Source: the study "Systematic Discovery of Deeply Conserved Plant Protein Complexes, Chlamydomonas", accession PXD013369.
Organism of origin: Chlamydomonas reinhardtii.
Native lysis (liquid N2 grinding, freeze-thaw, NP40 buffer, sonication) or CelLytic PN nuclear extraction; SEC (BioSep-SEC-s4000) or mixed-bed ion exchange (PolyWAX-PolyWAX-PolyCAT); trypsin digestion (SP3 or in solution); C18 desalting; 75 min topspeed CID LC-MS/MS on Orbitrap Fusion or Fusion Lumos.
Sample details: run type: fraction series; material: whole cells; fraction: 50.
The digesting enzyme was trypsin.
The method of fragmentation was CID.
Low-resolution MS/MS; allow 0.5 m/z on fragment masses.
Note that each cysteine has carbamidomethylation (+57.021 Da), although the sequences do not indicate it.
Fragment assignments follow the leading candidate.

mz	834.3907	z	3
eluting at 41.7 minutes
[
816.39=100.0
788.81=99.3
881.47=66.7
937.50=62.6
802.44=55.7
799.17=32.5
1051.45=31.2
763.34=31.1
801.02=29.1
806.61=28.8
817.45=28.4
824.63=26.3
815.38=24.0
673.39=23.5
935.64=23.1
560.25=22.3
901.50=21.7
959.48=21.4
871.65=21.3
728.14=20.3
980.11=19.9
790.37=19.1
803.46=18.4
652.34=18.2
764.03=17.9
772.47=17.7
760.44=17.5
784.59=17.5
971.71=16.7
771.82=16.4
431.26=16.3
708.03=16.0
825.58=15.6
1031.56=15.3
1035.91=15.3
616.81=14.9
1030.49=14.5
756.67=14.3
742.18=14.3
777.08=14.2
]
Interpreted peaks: {"y_3 +QQR": 431.26, "y_4 +E": 560.25, "y_5 +L": 673.39, "y_6 +E": 802.44, "y_7 +V": 901.50, "y_8 +E": 1030.49, "y_11++ +QQQ": 708.03, "y_12++ +Q": 771.82, "y_14++ +AQ": 871.65, "y_15++ +Q": 935.64, "b_6": 760.44, "b_8 +AQ": 959.48, "b_13++": 801.02, "b_16++ +VEL": 971.71, "b_17++ +E": 1035.91, "y_6 M+1": 803.46}
Matches:
- EMELEQAQQQQQEVELEQQR, 0.99
Formula: C101H165N31O41S; Calculated mass: 2500.1500 Da; Explained intensity: 32%; Bonds covered: 10 of 19; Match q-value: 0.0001